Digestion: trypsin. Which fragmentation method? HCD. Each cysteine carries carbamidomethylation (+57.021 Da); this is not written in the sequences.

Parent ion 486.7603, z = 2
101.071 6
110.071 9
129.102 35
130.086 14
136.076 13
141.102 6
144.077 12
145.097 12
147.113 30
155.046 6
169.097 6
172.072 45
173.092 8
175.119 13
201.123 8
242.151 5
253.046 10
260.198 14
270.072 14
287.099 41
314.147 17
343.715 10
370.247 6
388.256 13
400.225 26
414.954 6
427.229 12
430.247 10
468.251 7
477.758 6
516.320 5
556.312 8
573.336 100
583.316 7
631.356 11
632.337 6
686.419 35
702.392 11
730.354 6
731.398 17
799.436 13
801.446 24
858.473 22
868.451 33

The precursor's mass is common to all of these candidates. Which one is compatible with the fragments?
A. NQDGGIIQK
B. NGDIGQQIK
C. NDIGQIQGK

(B)
Matched b and y ions by option: 3 for A, 11 for B and 3 for C.

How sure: 99%
Matched peaks: 573.34 -> y5, 172.07 -> b2, 287.10 -> b3, 686.42 -> y6, 129.10 -> y1-H2O, 147.11 -> y1, 801.45 -> y7, 858.47 -> y8, 314.15 -> internal GQQ, 260.20 -> y2, 130.09 -> y1-NH3, 270.07 -> b3-NH3, 388.26 -> y3, 144.08 -> a2, 427.23 -> internal IGQQ, 343.72 -> y6++, 556.31 -> y5-NH3, 477.76 -> parent-H2O++, 101.07 -> imm. Q, 155.05 -> b2-NH3, 370.25 -> y3-H2O, 516.32 -> y4, 242.15 -> internal QI